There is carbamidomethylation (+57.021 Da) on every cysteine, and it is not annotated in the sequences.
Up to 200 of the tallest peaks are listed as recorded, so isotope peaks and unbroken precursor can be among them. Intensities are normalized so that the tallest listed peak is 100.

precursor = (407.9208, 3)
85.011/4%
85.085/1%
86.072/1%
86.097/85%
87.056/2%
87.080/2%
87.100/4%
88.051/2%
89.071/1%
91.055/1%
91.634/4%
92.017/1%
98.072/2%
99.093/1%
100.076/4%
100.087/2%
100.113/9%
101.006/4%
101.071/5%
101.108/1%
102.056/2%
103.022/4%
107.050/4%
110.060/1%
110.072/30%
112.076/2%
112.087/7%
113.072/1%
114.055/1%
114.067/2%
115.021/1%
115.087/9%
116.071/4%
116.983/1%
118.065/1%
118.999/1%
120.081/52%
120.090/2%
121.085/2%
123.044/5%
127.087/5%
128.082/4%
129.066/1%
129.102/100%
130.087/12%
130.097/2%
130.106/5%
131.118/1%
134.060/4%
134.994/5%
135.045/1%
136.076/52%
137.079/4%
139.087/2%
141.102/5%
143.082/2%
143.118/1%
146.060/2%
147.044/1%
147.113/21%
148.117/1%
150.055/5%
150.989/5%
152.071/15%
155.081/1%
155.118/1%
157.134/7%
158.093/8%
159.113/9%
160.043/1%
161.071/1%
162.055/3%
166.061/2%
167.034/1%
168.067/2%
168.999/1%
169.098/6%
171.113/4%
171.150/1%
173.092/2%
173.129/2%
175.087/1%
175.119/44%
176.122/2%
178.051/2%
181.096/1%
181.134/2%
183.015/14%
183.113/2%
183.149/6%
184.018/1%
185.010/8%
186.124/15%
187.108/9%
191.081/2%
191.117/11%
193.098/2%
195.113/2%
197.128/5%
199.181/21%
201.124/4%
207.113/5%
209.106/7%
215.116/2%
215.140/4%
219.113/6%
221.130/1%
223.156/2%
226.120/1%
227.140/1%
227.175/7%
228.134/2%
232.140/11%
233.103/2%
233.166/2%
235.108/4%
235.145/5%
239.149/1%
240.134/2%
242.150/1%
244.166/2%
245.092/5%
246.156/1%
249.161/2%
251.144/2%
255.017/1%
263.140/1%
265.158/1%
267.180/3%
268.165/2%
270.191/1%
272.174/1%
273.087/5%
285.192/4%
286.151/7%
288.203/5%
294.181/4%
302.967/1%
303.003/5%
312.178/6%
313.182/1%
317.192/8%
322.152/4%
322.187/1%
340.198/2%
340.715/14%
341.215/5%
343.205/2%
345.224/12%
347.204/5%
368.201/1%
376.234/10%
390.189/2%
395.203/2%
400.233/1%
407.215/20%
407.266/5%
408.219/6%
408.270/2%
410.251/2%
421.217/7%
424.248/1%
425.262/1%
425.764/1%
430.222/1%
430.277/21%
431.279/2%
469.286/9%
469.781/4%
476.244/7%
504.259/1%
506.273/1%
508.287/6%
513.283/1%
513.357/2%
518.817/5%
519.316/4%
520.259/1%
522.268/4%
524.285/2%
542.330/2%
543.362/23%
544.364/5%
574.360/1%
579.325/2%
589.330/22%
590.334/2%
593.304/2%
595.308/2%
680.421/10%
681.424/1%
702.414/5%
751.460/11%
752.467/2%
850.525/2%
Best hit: GKVSVAHLLAAR
Estimated confidence: 99%
Alternatives: none
Chemical formula: C54H96N18O14 | Mass error: +4.3 ppm | Explained intensity: 31% | Bonds covered: 10 of 11 | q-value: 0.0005 | From protein: Protein FAM98A (Fam98a, Q3TJZ6) | Measured neutral mass: 1220.741 Da | Order not shown by the fragments: G1-K2
Ion assignments:
ion	m/z
y1 +R	175.12
y2 +A	246.16
y3 +A	317.19
y4 +L	430.28
y5 +L	543.36
y6 +H	680.42
y6++	340.72
y7 +A	751.46
y7++	376.23
y8 +V	850.53
y8++	425.76
y9++ +S	469.29
y10++ +V	518.82
b2 +GK	186.12
b3 +V	285.19
b6 +SVA	542.33
b7++ +H	340.20
y1-NH3	158.09
b2-NH3	169.10
b3-H2O	267.18
b3-NH3	268.17
internal AHL	322.19
internal SVAH	395.20
L/I immonium	86.10
K immonium	101.11
H immonium	110.07
R-NH3 immonium	112.09
L/I immonium iso1	87.10
y1 iso1	176.12
y6++ iso1	341.22
y4 iso1	431.28
y10++ iso1	519.32
y5 iso1	544.36
y6 iso1	681.42
y7 iso1	752.47

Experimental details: In terms of species, the sample is from Mus musculus. The sample: strain: RAW264.7; material: macrophage cell line whole-cell lysate; time: 20 minutes; extract: anti-Gpr54 immunoprecipitation, on-bead tryptic digest. Enzyme: trypsin. Instrument: Q Exactive, HCD.